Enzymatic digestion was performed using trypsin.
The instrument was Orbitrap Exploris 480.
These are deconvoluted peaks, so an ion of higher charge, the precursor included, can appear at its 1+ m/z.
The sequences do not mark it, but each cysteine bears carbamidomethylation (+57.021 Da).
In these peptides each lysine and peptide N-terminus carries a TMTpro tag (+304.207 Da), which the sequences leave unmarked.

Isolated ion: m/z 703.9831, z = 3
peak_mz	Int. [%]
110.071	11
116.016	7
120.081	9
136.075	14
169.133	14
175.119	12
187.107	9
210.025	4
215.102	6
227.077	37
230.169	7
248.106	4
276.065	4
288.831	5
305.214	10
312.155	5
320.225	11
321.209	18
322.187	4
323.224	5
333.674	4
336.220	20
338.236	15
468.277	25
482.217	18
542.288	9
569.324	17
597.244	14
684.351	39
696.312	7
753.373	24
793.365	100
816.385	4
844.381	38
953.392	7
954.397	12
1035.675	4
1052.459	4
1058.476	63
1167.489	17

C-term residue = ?
R, that is, arginine.

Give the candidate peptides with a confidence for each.
* YTDCVDVCPVDCFR, probability 0.99

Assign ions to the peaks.
imm. F at 120.08, imm. Y at 136.08, y1 at 175.12, internal-VD-CO at 187.11, internal-VD at 215.10, internal-DC at 276.07, tag ion at 305.21, internal-PVD at 312.16, y2 at 322.19, b1 at 468.28, y3 at 482.22, b2 at 569.32, y4 at 597.24, b3 at 684.35, y5 at 696.31, y6 at 793.37, a4 at 816.39, b4 at 844.38, y7 at 953.39, y8 at 1052.46, b6 at 1058.48, y9 at 1167.49

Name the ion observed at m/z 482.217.
mz=482.217; ion=y3; description=the last 3 residues (CFR), charge 1+

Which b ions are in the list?
b1, b2, b3, b4 and b6.

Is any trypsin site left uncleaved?
None present.

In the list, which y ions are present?
y1, y2, y3, y4, y5, y6, y7, y8 and y9.